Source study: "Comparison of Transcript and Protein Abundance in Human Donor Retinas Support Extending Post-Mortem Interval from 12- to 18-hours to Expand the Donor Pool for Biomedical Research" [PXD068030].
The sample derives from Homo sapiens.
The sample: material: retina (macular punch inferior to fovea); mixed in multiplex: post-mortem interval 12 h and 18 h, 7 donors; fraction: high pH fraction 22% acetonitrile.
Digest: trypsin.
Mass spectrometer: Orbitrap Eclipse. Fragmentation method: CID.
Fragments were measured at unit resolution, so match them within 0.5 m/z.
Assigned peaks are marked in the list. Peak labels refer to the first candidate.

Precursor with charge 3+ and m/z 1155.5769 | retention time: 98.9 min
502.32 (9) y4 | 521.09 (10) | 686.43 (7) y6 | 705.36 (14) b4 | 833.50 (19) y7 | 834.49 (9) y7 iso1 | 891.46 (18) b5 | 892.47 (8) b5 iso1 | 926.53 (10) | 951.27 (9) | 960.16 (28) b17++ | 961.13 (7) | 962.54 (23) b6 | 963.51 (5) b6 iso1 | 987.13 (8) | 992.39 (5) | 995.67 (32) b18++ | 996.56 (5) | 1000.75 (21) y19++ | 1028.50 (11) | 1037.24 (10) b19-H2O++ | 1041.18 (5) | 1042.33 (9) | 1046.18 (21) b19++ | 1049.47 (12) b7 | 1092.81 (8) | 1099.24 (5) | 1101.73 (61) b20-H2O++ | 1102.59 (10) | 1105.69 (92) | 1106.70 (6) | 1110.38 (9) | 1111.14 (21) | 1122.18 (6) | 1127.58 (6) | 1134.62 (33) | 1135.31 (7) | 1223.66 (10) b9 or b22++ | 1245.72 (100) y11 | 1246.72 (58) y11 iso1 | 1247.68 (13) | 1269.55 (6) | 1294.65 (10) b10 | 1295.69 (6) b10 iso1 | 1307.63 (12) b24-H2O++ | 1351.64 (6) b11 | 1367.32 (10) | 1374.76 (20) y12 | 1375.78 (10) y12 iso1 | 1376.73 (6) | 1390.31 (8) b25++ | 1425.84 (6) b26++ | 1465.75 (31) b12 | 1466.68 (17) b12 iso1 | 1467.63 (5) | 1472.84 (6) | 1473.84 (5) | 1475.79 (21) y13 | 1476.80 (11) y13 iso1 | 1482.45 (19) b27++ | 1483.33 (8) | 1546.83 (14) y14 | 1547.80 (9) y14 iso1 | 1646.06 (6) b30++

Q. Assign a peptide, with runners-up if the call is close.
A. (tmtpro)-EEAAWASSSAGNPADGLATEPESVFALDVLR (prob. 99%)

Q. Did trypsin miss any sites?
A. No missed cleavages.

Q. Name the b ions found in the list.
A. b4, b5, b6, b7, b10, b11, b12, b17, b18, b19, b25, b26, b27 and b30.

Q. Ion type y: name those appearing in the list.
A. y4, y6, y7, y11, y12, y13, y14 and y19.

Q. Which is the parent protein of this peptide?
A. Surfeit locus protein 6 (SURF6, O75683), residues 88 to 118.